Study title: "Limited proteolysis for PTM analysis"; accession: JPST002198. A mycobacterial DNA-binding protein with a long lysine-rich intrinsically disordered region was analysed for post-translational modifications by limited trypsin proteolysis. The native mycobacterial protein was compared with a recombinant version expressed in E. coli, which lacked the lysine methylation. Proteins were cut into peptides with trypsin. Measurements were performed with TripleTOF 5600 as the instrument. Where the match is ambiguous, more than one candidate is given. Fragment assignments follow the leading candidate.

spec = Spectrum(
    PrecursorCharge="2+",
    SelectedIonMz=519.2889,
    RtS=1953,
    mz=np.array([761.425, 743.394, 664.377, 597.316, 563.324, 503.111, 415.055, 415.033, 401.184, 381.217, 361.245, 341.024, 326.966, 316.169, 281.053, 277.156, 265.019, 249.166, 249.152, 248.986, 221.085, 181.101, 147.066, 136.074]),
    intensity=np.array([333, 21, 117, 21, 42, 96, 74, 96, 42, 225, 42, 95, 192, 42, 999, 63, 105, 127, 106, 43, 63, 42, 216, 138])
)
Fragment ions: 361.25 y(3) | 563.32 y(5) | 664.38 y(6) | 761.43 y(7) | 381.22 y(7)^2+ | 277.16 b(2) | 316.17 internal AML | 401.18 internal PTAM | 136.07 imm(Y)
Proposed peptide: YLPTAMLTK [99%]
PTMs: none; Formula: C48H80N10O13S; Precursor mass error: +0.5 ppm; Explained intensity: 31%; Protein match: Thymidine phosphorylase (deoA, Q8XB35); Residues: 333-341; Organism: Escherichia coli; Residues whose order the peaks leave open: Y1-L2, A5-M6, L7-K9